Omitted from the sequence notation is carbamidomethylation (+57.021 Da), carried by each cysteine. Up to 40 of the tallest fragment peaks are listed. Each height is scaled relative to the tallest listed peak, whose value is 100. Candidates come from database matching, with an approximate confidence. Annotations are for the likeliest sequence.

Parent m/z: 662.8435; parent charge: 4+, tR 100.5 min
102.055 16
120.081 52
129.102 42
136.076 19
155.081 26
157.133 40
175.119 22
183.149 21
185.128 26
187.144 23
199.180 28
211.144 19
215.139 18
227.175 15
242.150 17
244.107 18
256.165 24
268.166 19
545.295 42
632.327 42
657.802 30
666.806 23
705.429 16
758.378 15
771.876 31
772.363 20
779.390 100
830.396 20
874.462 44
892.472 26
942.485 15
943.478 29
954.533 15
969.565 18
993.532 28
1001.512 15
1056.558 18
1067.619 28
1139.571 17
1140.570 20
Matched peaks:
- imm E, 102.055
- imm F, 120.081
- y1-18, 129.102
- imm Y, 136.076
- internal-PI-28, 183.149
- internal-IT-28, 187.144
- internal-II-28, 199.180
- internal-PI, 211.144
- internal-IT, 215.139
- internal-II, 227.175
- y5, 545.295
- y6, 632.327
- b12-18^2, 657.802
- b12^2, 666.806
- b14^2, 771.876
- y7, 779.390
- y8-18, 874.462
- y8, 892.472
- y9, 993.532
What it could be:
#1 LKGYHETVDDSSPIITLFSPAETK (confidence 90%)
Modified residues: none
Chemical formula: C119H186N28O40
Error: +2.6 ppm
Bond coverage: 7 of 23
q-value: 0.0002
Observed mass: 2647.345 Da
Stretches of unproven order: L1-S12, P13-I14, P20-K24

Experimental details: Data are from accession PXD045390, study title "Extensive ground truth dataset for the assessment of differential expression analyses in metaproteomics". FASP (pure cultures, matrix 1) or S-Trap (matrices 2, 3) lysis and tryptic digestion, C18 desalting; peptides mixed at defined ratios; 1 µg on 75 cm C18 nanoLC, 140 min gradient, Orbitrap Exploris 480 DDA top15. The digestion used trypsin. Peptides were fragmented with HCD and the spectra were recorded on Orbitrap Exploris 480.